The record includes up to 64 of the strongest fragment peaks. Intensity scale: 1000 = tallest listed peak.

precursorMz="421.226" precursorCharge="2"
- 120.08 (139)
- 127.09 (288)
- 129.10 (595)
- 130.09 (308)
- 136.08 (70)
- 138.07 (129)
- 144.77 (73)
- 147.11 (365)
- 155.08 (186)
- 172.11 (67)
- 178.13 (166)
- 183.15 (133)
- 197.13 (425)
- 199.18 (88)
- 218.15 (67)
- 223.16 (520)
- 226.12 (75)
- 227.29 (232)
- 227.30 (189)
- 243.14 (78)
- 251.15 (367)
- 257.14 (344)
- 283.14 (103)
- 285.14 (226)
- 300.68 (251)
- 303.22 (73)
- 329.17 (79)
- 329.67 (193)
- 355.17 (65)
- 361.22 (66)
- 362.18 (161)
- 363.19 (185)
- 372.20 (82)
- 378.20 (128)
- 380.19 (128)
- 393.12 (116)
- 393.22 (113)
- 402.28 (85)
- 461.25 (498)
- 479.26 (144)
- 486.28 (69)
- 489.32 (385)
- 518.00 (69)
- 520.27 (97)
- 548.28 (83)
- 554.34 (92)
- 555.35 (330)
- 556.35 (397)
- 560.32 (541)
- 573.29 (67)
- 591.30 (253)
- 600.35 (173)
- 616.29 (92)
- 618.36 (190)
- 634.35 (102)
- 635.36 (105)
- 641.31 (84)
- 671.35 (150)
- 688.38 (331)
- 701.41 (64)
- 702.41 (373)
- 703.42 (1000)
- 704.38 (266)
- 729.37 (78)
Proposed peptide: HIEVSEK (confidence 0.95)
Explained intensity: 28% | Backbone bonds with an ion: 4 of 6 | Residues whose order the peaks leave open: H1-I2, S5-E6
Assignments: 129.10 is y(1)-18 | 223.16 is a(2) | 461.25 is b(4)-18 | 251.15 is b(2) | 147.11 is y(1) | 130.09 is y(1)-17 | 591.30 is y(5) | 363.19 is y(3) | 362.18 is b(3)-18 | 479.26 is b(4) | 380.19 is b(3) | 548.28 is b(5)-18 | 573.29 is y(5)-18

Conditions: In terms of species, the sample is from Arabidopsis thaliana. Sample conditions: strain: Col-0; material: seedlings, 7-day-old; extract: streptavidin pull-down of biotinylated proteins, on-bead trypsin digest. The protein sample was treated with trypsin for digestion. MS2 spectra: HCD, acquired on Orbitrap Exploris 480.